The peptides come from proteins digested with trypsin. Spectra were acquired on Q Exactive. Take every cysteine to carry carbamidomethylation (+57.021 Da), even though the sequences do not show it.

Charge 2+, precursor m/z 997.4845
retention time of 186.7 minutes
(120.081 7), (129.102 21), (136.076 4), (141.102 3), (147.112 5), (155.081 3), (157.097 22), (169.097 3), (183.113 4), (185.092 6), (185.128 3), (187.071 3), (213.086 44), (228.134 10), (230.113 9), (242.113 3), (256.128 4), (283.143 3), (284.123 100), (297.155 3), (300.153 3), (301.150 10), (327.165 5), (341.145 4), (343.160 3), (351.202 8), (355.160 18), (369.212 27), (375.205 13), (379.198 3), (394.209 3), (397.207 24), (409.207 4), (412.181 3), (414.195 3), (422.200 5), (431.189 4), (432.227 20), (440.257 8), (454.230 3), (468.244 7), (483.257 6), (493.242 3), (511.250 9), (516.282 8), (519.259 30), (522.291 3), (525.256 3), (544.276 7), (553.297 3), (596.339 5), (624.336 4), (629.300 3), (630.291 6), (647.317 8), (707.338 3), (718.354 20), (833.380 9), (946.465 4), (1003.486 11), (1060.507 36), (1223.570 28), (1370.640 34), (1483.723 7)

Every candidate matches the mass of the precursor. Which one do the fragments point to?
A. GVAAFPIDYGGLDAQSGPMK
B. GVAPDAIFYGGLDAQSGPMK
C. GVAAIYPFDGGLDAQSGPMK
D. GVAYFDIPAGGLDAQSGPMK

B

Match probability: 99%
Ion assignments: immonium F 120.081; a2 129.102; immonium Y 136.076; int(AP-CO) 141.102; y1 147.112; int(GP) 155.081; b2 157.097; int(AP) 169.097; int(PD-CO) 185.092; int(AI) 185.128; int(DA) 187.071; int(PD) 213.086; b3 228.134; int(SGP) 242.113; int(APD) 284.123; int(DAI) 300.153; int(GGLD) 343.160; int(APDA) 355.160; y3 375.205; int(PDAI) 397.207; b5-H2O 422.200; y4 432.227; a6 483.257; b6-H2O 493.242; b6 511.250; y5 519.259; int(PDAIF) 544.276; a7 596.339; b7 624.336; y6-H2O 629.300; y6-NH3 630.291; y6 647.317; int(PDAIFY) 707.338; y7 718.354; y8 833.380; y9 946.465; y10 1003.486; y11 1060.507; y12 1223.570; y13 1370.640; y14 1483.723